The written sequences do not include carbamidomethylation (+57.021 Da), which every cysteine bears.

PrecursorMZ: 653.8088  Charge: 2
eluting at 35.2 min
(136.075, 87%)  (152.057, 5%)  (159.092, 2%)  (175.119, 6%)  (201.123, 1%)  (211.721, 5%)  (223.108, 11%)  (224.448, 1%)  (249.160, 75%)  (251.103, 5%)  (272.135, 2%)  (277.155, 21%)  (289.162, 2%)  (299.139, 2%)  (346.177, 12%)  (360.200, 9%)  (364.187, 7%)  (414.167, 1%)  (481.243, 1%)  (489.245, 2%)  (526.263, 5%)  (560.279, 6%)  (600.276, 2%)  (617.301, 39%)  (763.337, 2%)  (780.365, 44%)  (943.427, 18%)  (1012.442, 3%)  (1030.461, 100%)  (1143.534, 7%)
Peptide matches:
1. YISYYGAEANR | confident, 99%
Elemental formula: C59H83N15O19
Mass error: +3.1 ppm
Share of listed intensity explained: 94%
Bonds covered: 9 of 10
Protein match: L-ornithine N(alpha)-acyltransferase (olsB, Q2YNY9)
Protein positions: 269-279
Measured neutral mass: 1305.603 Da
Assigned peaks: imm Y = 136.075, y1 = 175.119, int(IS) = 201.123, int(SY-CO) = 223.108, a2 = 249.160, int(SY) = 251.103, y2-NH3 = 272.135, b2 = 277.155, y2 = 289.162, b3-H2O = 346.177, y3 = 360.200, b3 = 364.187, int(SYY) = 414.167, y4 = 489.245, y5 = 560.279, y6-NH3 = 600.276, y6 = 617.301, y7-NH3 = 763.337, y7 = 780.365, y8 = 943.427, y9-H2O = 1012.442, y9 = 1030.461

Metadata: Species sampled: Brucella abortus. The sample: strain: 104-M; material: cells. The protease here was trypsin. Analysis was carried out on Q Exactive.